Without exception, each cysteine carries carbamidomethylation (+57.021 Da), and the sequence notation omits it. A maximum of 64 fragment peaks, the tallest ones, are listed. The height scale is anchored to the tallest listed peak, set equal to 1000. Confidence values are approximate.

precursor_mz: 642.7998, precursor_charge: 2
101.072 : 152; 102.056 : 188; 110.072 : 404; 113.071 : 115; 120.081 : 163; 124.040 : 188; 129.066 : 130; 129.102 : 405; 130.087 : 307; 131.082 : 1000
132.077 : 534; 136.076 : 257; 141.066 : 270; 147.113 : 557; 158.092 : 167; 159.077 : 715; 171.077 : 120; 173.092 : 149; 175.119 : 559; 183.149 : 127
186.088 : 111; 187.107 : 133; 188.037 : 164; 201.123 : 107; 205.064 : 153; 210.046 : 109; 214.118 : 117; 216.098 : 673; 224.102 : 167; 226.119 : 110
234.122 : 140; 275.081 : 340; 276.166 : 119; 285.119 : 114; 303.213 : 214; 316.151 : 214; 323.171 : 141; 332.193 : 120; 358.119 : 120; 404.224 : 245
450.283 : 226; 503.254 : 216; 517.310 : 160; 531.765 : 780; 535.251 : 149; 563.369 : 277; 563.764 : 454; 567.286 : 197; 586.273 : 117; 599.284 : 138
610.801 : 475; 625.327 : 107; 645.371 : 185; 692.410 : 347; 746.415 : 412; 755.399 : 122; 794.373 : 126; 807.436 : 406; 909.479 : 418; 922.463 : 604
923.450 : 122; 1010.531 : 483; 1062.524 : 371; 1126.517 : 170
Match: SAGM(ox)DDELFRK [firm, 99%]
Molecular formula: C53H85N15O20S
Monoisotopic mass: 1283.5816 Da
Precursor mass error: +2.7 ppm
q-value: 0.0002
From protein: Secretory carrier-associated membrane protein (scm-1, G5EED5)
Location: 64-74
Taxon: Caenorhabditis elegans
Observed mass: 1283.585 Da
Fragment ions:
- 131.082: a2
- 531.765: y9-CH4SO^2+
- 159.077: b2
- 216.098: b3
- 922.463: y7
- 147.113: y1
- 610.801: parent-CH4SO^2+
- 563.764: y9^2+
- 807.436: y6
- 129.102: y1-H2O
- 1062.524: y9-CH4SO
- 692.410: y5
- 130.087: y1-NH3
- 563.369: y4
- 141.066: b2-H2O
- 404.224: y6^2+
- 450.283: y3
- 503.254: y8-CH4SO^2+
- 303.213: y2
- 567.286: y10-CH4SO^2+
- 102.056: Imm-E
- 1126.517: y9
- 120.081: Imm-F
- 205.064: internal GM(ox)
- 101.072: internal AG-CO
- 535.251: y8^2+
- 599.284: y10^2+
- 129.066: internal AG

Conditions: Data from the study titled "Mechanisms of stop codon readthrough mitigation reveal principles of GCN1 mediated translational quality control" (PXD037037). Organisms in this study: Caenorhabditis elegans and Homo sapiens. Proteins were digested with trypsin. Mass spectrometer: Q Exactive HF. Fragmentation method: HCD.